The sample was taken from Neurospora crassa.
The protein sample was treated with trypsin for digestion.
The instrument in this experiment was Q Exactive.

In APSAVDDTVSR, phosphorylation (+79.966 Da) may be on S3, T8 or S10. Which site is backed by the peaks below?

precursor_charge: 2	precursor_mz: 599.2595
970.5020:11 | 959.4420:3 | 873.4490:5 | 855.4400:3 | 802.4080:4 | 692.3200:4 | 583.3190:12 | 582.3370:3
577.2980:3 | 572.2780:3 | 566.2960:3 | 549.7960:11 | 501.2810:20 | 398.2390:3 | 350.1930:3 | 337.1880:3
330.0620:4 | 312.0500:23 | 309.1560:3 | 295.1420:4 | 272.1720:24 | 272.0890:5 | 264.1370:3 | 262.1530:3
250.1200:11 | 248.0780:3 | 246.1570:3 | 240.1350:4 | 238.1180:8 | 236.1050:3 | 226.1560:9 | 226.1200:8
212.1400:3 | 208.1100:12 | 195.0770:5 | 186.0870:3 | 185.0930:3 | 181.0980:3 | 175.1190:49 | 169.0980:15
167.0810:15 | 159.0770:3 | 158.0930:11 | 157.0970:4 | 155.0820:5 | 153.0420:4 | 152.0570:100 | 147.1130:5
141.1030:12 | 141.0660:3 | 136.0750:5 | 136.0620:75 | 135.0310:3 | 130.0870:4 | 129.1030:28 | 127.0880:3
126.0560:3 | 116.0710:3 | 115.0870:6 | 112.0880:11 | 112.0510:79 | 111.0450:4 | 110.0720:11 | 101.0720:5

y5 at 577.2980 and y6 at 692.3200 can be explained by S3 but not by T8. Fits S3, not S10: y2 at 262.1530, y5 at 577.2980 and y6 at 692.3200. The modified residue is S3: APS[+79.9663]AVDDTVSR.

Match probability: 98%
Ions assigned: R-NH3 immonium = 112.0880 | a2 = 141.1030 | y1-NH3 = 158.0930 | b2 = 169.0980 | y1 = 175.1190 | b3-H3PO4 = 238.1180 | y2 = 262.1530 | b4-H3PO4 = 309.1560 | y5 = 577.2980 | y6 = 692.3200